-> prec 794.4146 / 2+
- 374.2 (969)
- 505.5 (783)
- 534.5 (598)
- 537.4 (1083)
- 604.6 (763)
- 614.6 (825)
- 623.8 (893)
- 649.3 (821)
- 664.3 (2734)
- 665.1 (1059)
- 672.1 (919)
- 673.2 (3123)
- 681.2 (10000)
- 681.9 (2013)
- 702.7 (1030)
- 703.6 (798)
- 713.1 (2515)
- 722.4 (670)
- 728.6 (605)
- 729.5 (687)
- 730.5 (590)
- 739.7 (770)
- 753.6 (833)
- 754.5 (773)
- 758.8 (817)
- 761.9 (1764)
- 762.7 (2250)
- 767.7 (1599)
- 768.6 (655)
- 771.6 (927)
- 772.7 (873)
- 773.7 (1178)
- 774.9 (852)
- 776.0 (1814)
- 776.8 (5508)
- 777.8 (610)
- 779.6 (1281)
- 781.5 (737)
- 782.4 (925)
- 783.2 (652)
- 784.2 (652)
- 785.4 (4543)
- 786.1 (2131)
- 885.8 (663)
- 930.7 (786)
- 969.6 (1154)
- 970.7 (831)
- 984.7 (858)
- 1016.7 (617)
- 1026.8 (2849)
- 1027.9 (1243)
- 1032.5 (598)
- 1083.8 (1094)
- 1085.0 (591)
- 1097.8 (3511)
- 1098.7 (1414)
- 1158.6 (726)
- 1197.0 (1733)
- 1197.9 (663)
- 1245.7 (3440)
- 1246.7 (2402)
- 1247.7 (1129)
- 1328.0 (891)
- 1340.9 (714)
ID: YPMVAGHEVVGTVTK (prob. 0.99)
Mods: none
Calculated monoisotopic mass: 1586.8127 Da
Intensity explained: 31%
Bond coverage: 10 of 14
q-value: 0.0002
Interpreted peaks:
b3-H2O	374.2
y5	505.5
a5	534.5
y6	604.6
y14^2	713.1
a7	728.6
prec-H2O^2	785.4
b8	885.8
y9	969.6
y9 iso1	970.7
b9	984.7
y10	1026.8
y10 iso1	1027.9
b10	1083.8
b10 iso1	1085.0
y11	1097.8
y11 iso1	1098.7
y12	1197.0
y12 iso1	1197.9
y13	1328.0
b13	1340.9

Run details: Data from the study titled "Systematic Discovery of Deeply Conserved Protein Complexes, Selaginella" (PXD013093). The sample under study is from Selaginella moellendorffii. Enzymatic digestion was performed using trypsin. Data were collected on Orbitrap Fusion Lumos. Expect fragment mass errors of up to 0.5 m/z.